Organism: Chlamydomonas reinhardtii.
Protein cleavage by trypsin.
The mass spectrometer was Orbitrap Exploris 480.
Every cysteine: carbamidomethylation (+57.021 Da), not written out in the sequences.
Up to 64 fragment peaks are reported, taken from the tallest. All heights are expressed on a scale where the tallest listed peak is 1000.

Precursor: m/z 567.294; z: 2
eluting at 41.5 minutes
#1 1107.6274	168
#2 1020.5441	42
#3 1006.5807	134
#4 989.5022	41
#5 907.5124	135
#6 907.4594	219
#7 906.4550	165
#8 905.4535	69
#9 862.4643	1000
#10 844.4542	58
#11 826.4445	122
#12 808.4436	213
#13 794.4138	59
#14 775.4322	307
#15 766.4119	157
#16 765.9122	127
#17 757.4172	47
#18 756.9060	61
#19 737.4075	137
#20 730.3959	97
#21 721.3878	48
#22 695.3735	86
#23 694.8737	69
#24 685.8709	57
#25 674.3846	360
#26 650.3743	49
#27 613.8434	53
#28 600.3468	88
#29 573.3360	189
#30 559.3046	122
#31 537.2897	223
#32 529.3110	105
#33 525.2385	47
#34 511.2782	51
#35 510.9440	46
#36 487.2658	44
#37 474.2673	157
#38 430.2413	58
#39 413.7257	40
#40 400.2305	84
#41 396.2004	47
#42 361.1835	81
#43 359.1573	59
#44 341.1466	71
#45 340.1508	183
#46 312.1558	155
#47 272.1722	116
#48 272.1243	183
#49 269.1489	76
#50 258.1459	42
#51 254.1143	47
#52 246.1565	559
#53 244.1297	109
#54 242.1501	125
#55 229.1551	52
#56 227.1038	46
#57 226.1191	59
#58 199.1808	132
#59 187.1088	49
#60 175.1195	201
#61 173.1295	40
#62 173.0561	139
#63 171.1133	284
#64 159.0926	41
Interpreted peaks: [(175.1195, "y1"), (246.1565, "y2"), (361.1835, "y3"), (474.2673, "y4"), (573.3360, "y5"), (674.3846, "y6"), (775.4322, "y7"), (862.4643, "y8"), (173.0561, "b2"), (272.1243, "b3"), (359.1573, "b4"), (757.4172, "y7-H2O"), (844.4542, "y8-H2O"), (254.1143, "b3-H2O"), (341.1466, "b4-H2O"), (244.1297, "a3"), (187.1088, "VS internal")]
Matches:
1. DGVSTTVIDAR: 0.99
PTMs: none | Elemental formula: C46H80N14O19 | Theoretical neutral mass: 1132.5724 Da | Explained intensity: 44% | Protein match: 1-deoxy-D-xylulose-5-phosphate synthase (dxs, O81954) | Order not shown by the fragments: D1-G2
Probably co-isolated: GLAASGHTVVASIHQPR [z=3] - b2 171.1133, b3 242.1501, y2 272.1722, y3 400.2305, y4 537.2897, y5 650.3743, y6 737.4075, b9 794.4138, y7 808.4436, y8 907.5124, y9 1006.5807, y10 1107.6274